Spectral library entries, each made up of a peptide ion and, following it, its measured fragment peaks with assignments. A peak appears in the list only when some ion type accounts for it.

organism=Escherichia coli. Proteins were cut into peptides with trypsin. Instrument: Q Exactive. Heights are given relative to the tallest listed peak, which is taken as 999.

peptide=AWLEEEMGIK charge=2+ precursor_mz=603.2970
• 84.081:151 (K-NH3 immonium)
• 86.097:643 (L/I immonium)
• 102.055:68 (E immonium)
• 129.102:366 (y1-H2O)
• 130.086:113 (y1-NH3)
• 147.113:999 (y1)
• 230.128:625 (a2)
• 258.123:919 (b2)
• 260.196:78 (y2)
• 317.217:105 (y3)
• 448.255:109 (y4)
• 706.342:83 (y6)
• 835.376:288 (y7)
• 948.473:528 (y8)
Est. probability: 0.99

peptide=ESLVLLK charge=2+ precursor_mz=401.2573
• 72.081:696 (V immonium)
• 84.045:92 (E-H2O immonium)
• 84.081:63 (K-NH3 immonium)
• 86.097:999 (L/I immonium)
• 102.055:119 (a1)
• 129.102:147 (y1-H2O)
• 130.086:134 (y1-NH3)
• 147.113:371 (y1)
• 173.128:32 (int(SL-CO))
• 185.165:86 (int(LV-CO))
• 189.086:42 (a2)
• 199.071:53 (b2-H2O)
• 199.180:89 (int(LL-CO))
• 201.124:26 (int(SL))
• 213.159:82 (int(LV))
• 217.082:11 (b2)
• 227.174:25 (int(LL))
• 242.186:19 (y2-H2O)
• 260.197:218 (y2)
• 312.154:48 (b3-H2O)
• 326.243:38 (int(LVL))
• 373.280:260 (y3)
• 411.226:55 (b4-H2O)
• 472.348:135 (y4)
• 585.431:39 (y5)
Est. probability: 0.99

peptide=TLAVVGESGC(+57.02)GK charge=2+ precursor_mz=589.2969
• 84.045:48 (E-H2O immonium)
• 84.081:124 (K-NH3 immonium)
• 86.097:253 (L/I immonium)
• 129.102:177 (y1-H2O)
• 130.086:41 (y1-NH3)
• 143.118:159 (int(AV-CO))
• 147.113:58 (y1)
• 157.133:35 (int(LA-CO))
• 171.113:106 (int(AV))
• 185.128:36 (int(LA))
• 187.144:999 (a2)
• 204.134:69 (y2)
• 215.139:639 (b2)
• 286.176:533 (b3)
• 357.251:70 (a4)
• 364.164:62 (y3)
• 385.245:121 (b4)
• 421.186:67 (y4)
• 508.217:145 (y5)
• 637.260:35 (y6)
• 694.281:352 (y7)
• 793.349:356 (y8)
• 892.415:112 (y9)
• 963.450:212 (y10)
Est. probability: 0.99

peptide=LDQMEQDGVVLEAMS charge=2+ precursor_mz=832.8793
• 173.092:135 (int(EA-CO))
• 175.090:488 (int(AM-CO))
• 185.165:253 (int(VL-CO))
• 201.087:285 (int(EA))
• 203.085:544 (int(AM))
• 213.159:560 (int(VL))
• 215.139:199 (int(LE-CO))
• 219.079:320 (y2-H2O)
• 229.117:235 (b2)
• 237.090:854 (y2)
• 243.134:999 (int(LE))
• 244.093:228 (int(DQ))
• 261.089:72 (int(ME))
• 272.123:178 (int(DGV))
• 290.116:178 (y3-H2O)
• 314.172:586 (int(LEA))
• 342.202:307 (int(VLE))
• 357.177:481 (b3)
• 371.192:69 (int(DGVV))
• 389.147:79 (int(QME))
• 413.239:164 (int(VLEA))
• 488.219:72 (b4)
• 504.177:157 (int(DQME))
• 617.257:154 (b5)
• 745.309:102 (b6)
• 860.344:70 (b7)
• 917.360:258 (b8)
• 998.426:180 (b9-H2O)
• 999.414:156 (b9-NH3)
• 1016.433:919 (b9)
• 1097.490:149 (b10-H2O)
• 1115.506:726 (b10)
Est. probability: 0.99